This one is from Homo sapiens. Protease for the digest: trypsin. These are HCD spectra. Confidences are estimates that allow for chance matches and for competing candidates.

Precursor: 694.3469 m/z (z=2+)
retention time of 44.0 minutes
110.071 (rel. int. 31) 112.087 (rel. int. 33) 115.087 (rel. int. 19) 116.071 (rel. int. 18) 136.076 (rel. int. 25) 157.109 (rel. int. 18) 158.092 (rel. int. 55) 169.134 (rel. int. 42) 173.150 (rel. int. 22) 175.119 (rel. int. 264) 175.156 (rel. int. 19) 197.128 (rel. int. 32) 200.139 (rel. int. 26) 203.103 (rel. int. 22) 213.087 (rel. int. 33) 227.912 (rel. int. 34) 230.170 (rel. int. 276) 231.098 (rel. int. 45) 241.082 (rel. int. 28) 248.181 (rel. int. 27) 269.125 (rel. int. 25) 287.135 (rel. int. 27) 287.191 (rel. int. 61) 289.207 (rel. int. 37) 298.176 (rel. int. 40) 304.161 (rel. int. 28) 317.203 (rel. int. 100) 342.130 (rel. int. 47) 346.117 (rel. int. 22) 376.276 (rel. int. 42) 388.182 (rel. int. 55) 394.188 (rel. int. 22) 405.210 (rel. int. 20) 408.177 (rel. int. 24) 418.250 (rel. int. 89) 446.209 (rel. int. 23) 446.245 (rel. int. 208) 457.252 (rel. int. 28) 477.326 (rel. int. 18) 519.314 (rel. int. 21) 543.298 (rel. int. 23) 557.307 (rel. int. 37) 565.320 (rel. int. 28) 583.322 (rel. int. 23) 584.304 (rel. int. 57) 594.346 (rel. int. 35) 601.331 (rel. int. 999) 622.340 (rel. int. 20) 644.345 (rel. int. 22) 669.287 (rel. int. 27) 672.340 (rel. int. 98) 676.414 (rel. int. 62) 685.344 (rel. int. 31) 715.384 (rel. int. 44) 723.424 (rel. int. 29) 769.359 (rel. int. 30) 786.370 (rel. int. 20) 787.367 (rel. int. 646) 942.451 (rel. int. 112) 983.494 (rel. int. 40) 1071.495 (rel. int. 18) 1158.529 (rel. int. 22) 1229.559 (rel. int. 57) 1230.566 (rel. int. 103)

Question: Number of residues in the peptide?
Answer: The peptide is 10 residues long.

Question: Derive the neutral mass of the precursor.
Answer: It is 1386.679 Da, since (m/z − 1.00728) × 2 gives that value.

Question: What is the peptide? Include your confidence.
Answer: [+229.1629]-SEPEDPVTER
ID confidence: 0.99
Other candidates: none

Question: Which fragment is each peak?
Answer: 601.33 y5, 787.37 b5, 230.17 intact tag, 175.12 y1, 446.25 b2, 942.45 y8, 317.20 b1, 672.34 b4, 418.25 a2, 584.30 y5-NH3, 388.18 y3-NH3, 158.09 y1-NH3, 342.13 internal PED, 231.10 internal TE, 169.13 internal PV-CO, 983.49 b7, 298.18 internal PVT, 289.21 a1, 112.09 immonium R-NH3, 213.09 internal DP, 197.13 internal PV, 685.34 precursor-H2O^2, 769.36 b5-H2O, 304.16 y2, 287.14 y2-NH3, 543.30 b3, 583.32 y5-H2O, 644.35 a4, 203.10 internal TE-CO, 405.21 y3, 157.11 y1-H2O, 1071.50 y9

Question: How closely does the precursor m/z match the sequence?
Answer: Against the calculated m/z of 694.3488, the error is -2.7 ppm.

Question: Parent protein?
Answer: Chitobiosyldiphosphodolichol beta-mannosyltransferase (ALG1, Q9BT22), residues 248 to 257.